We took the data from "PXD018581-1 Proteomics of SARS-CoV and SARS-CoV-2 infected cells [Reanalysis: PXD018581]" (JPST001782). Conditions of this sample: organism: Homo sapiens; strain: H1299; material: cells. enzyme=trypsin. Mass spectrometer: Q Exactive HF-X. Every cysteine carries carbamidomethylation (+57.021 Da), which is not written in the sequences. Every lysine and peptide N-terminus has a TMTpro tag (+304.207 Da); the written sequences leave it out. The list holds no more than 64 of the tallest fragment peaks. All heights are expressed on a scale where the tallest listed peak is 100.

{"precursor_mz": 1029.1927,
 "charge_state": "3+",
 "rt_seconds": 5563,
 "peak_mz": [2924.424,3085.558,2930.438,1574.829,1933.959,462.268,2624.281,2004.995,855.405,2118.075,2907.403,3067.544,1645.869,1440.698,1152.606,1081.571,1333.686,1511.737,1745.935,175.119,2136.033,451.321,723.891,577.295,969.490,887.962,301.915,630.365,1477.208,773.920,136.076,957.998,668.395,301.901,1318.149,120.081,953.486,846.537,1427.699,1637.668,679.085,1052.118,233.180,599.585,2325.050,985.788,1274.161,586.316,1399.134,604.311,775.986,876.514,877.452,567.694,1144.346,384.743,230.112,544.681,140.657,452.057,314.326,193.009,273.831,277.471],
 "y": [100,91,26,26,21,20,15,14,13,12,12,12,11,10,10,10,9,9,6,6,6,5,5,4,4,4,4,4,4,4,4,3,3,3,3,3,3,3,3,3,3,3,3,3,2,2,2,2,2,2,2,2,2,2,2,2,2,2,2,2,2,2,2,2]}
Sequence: FGGLRDGYYIQAQCAIIMFDVTSR (high)
Formula: C132[13C]7H214N34[15N]2O39S2 | Precursor error: +2.5 ppm | Intensity explained: 53% | Cleavages seen: 12 of 23 | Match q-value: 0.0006 | Precursor neutral mass: 3084.556 Da
Matched peaks: 120.08 = imm F | 136.08 = imm Y | 175.12 = y1 | 462.27 = y4 | 577.30 = y5 | 723.89 = b10++ | 855.41 = y7 | 1081.57 = y9 | 1152.61 = y10 | 1333.69 = b9 | 1440.70 = y12 | 1511.74 = y13 | 1574.83 = b11 | 1645.87 = b12 | 1933.96 = b14 | 2005.00 = b15 | 2118.08 = b16 | 2136.03 = y18 | 2624.28 = b20 | 3085.56 = precursor